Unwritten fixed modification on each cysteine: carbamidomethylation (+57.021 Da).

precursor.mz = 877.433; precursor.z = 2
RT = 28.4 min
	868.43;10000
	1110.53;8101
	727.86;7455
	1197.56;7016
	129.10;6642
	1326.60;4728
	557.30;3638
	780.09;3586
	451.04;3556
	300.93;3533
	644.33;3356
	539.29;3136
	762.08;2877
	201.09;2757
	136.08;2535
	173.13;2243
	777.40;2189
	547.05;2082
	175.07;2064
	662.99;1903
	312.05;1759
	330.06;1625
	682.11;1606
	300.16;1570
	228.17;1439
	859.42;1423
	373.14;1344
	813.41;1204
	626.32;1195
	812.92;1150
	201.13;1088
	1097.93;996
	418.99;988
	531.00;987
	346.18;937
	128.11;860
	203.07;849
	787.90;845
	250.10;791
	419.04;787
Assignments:
1110.53,y10
1197.56,y11
1326.60,y12
727.86,y13²⁺
777.40,y14²⁺
201.09,b2
300.16,b3
557.30,b5
644.33,b6
346.18,y3-NH3
539.29,b5-H2O
626.32,b6-H2O
868.43,precursor-H2O²⁺
175.07,internal SS
228.17,internal VK
Shortlist: {"EAVKESPSSFNSQTSR": "90%"}
PTMs: none
Matched intensity: 56%
Cleavages seen: 5 of 15
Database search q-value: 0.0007
Measured neutral mass: 1752.851 Da

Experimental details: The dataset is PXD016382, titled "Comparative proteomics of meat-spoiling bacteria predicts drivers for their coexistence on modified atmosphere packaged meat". The enzyme used for digestion was trypsin. Instrument and fragmentation method: Q Exactive HF-X, HCD.